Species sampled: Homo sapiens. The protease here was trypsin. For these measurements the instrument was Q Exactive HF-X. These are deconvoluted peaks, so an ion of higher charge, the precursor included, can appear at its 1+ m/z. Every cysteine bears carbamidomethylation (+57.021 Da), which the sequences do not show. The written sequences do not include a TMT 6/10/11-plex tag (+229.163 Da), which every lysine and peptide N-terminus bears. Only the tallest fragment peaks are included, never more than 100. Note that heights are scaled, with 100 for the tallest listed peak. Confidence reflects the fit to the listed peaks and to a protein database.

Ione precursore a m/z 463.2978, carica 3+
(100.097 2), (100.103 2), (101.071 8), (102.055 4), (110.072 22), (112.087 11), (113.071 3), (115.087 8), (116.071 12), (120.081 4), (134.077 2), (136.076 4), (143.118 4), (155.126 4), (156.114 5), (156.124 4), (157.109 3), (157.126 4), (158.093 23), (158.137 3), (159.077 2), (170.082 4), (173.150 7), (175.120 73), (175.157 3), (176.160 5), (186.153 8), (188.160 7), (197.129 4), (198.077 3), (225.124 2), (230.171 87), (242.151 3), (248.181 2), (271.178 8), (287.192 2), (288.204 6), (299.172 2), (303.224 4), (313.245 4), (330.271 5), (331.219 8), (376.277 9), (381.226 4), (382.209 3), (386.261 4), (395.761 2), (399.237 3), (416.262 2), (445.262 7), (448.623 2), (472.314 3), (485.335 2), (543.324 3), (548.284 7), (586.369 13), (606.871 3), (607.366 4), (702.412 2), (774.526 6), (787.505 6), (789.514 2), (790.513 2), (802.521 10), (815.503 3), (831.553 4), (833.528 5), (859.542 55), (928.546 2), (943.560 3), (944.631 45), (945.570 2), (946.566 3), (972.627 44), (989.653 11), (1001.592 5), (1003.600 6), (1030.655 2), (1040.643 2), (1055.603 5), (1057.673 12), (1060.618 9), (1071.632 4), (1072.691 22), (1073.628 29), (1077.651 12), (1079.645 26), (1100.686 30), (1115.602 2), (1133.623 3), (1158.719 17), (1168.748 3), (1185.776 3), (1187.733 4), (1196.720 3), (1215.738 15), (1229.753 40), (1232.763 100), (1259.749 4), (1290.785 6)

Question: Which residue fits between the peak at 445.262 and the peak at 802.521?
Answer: The step is 357.259; lysine (K) with a TMT 6/10/11-plex tag has residue mass 357.258 and matches it.

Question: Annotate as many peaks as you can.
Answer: 175.120 = y1; 288.204 = y2; 416.262 = y3; 586.369 = y5; 472.314 = y6++; 1057.673 = y7; 331.219 = b1; 445.262 = b2; 802.521 = b3; 859.542 = b4; 972.627 = b5; 1100.686 = b6; 157.109 = y1-H2O; 158.093 = y1-NH3; 271.178 = y2-NH3; 399.237 = y3-NH3; 1040.643 = y7-NH3; 303.224 = a1; 774.526 = a3; 831.553 = a4; 944.631 = a5; 1072.691 = a6; 299.172 = internal-GLQ; 101.071 = imm Q; 112.087 = imm R-NH3; 230.171 = whole tag

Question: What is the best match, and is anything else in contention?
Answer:
  TNKGLQLR	high, 99%

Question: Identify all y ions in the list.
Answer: y1, y2, y3, y5, y6 and y7.

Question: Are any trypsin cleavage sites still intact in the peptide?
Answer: 1, on the C-terminal side of K3.

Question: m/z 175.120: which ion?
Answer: m/z 175.120 is identified as y1, representing the last residue (R), charge 1+.